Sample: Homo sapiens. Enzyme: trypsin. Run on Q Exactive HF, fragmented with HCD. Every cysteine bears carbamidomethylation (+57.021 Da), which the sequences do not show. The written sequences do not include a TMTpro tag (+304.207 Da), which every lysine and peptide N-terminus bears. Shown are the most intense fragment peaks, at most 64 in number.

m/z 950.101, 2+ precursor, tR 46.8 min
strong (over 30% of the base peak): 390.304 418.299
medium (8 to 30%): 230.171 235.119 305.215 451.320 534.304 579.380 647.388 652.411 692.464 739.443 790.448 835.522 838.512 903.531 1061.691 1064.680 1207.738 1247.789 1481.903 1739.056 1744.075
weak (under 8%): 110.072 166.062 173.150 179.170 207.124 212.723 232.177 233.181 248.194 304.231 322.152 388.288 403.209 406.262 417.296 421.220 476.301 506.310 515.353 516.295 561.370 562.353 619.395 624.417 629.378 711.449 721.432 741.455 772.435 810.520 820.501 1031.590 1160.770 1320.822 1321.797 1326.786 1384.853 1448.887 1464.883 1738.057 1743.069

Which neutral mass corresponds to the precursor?
Take the m/z, subtract 1.00728, multiply what remains by 2, and you get 1898.187 Da.

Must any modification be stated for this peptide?
The answer is yes: methylation on E8.

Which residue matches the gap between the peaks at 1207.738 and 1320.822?
The gap is 113.084, which matches leucine or isoleucine (L/I), residue mass 113.084.

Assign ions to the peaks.
* 451.320 = y1 +K
* 579.380 = y2 +Q
* 692.464 = y3 +I
* 835.522 = y4 +E(+14.02)
* 1061.691 = y6 +LL
* 1160.770 = y7 +V
* 1247.789 = y8 +S
* 1384.853 = y9 +H
* 1481.903 = y10 +P
* 741.455 = y10(2+)
* 418.299 = b1 +L
* 515.353 = b2 +P
* 652.411 = b3 +H
* 739.443 = b4 +S
* 838.512 = b5 +V
* 476.301 = b6(2+) +L
* 1064.680 = b7 +L
* 1207.738 = b8 +E(+14.02)
* 1320.822 = b9 +I
* 1448.887 = b10 +Q
* 561.370 = y2-H2O
* 562.353 = y2-NH3
* 1464.883 = y10-NH3
* 721.432 = b4-H2O
* 820.501 = b5-H2O
* 390.304 = a1
* 624.417 = a3
* 711.449 = a4
* 810.520 = a5
* 207.124 = int(PH-CO)
* 235.119 = int(PH)
* 322.152 = int(PHS)
* 421.220 = int(PHSV)
* 534.304 = int(PHSVL)
* 647.388 = int(PHSVLL)
* 110.072 = imm H
* 305.215 = whole tag

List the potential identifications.
LPHSVLLE(+14.02)IQK
Posterior probability: 0.90
Could also be: n/a